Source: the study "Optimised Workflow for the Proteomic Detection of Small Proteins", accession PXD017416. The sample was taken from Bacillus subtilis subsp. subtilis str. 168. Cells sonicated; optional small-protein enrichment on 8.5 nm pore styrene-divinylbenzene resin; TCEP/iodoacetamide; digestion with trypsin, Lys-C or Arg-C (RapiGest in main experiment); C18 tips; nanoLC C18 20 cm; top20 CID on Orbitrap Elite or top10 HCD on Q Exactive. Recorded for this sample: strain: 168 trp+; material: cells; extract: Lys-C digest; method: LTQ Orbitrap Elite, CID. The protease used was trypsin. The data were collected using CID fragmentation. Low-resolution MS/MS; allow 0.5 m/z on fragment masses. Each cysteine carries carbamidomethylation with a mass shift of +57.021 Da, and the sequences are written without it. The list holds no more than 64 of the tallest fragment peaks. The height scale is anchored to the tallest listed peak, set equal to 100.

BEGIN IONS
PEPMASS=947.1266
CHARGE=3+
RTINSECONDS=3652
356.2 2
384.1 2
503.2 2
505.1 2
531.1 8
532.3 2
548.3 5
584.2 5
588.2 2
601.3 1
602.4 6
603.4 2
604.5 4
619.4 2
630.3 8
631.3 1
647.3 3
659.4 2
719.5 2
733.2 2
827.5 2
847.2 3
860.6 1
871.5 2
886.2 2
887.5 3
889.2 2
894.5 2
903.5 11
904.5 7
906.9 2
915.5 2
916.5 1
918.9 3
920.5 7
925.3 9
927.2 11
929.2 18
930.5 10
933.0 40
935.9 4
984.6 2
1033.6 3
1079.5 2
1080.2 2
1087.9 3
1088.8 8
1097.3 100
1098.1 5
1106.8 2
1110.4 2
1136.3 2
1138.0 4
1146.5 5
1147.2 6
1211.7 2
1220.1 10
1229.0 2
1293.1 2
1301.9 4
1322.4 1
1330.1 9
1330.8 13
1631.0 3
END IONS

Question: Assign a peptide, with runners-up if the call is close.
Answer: [+43.0058]-HGYFVPQQFNNPSNPEIHRQTTGK - fairly confident, 85%

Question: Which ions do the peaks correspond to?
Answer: 733.2 [y13^2] | 847.2 [y15^2] | 920.5 [y16^2] | 1097.3 [y19^2] | 1146.5 [y20^2] | 1220.1 [y21^2] | 1301.9 [y22^2] | 1330.1 [y23^2] | 548.3 [b4] | 647.3 [b5] | 531.1 [b4-17] | 532.3 [b4-17+i]